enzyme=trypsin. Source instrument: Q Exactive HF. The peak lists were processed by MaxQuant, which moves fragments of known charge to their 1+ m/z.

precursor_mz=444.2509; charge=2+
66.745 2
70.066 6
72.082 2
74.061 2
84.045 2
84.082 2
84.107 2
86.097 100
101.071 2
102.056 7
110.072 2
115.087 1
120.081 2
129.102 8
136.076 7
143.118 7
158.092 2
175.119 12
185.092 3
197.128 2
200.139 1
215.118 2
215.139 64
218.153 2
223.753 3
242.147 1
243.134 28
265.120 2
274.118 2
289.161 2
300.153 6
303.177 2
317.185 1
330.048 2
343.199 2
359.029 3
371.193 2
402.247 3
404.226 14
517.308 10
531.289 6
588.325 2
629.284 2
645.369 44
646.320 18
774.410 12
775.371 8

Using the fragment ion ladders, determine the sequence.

The precursor, m/z 444.2509 with charge state 2+, has neutral mass 886.487 Da.

y series, C-terminal end first, starting from the mass of water plus a proton (19.018):
y1 175.119: +156.101 = R
y? 303.177: +128.058 = a mass that would fit Q, or A + G
y? 404.226: +101.049 = T
y? 517.308: +113.082 = L/I
y? 645.369: +128.061 = a mass that would fit Q, or A + G
y? 774.410: +129.041 = E
Going from the last y ion to the whole peptide (MH+): 113.08 = L/I

In the b series, reading runs from the N-terminus and begins at a proton (1.007):
b2 243.134: +242.127 = a mass that would fit E + L/I, or K + N
b3 300.153: +57.019 = G
b4 371.193: +71.040 = A

The steps fix LEGALT<gap 128.058>R, where a mass stands for residues that they leave open. Read L as L or I.

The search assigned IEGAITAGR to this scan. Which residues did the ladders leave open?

128.058 = AG (calculated 128.059)
The peptide's calculated mass is 886.487 Da.

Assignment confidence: 99%
What each peak is: y1 +R 175.119, y3 +AG 303.177, y4 +T 404.226, y5 +I 517.308, y7 +GA 645.369, y8 +E 774.410, b2 +IE 243.134, b3 +G 300.153, b4 +A 371.193, y1-NH3 158.092, a2 215.139, a4 343.199, imm(T) 74.061, imm(E-H2O) 84.045, imm(L/I) 86.097, imm(E) 102.056